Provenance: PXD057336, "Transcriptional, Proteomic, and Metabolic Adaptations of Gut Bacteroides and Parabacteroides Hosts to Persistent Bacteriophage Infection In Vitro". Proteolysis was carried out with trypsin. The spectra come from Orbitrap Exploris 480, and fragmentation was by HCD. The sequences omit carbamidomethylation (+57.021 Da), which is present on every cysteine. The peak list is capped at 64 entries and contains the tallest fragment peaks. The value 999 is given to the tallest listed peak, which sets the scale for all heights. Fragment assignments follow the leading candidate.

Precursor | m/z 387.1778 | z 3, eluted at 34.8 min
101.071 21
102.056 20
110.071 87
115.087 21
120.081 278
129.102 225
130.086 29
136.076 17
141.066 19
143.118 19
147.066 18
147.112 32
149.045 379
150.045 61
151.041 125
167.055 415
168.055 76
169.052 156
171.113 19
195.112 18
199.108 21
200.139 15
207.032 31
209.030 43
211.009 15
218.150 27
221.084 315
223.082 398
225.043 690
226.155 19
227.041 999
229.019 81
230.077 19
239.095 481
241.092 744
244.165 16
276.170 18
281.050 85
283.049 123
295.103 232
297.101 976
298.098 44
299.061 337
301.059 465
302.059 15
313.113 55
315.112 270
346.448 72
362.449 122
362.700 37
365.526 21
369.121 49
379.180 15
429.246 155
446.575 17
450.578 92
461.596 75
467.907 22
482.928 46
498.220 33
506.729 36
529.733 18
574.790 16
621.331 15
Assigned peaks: nothing assigned
First choice: unidentified
Observed mass: 1158.512 Da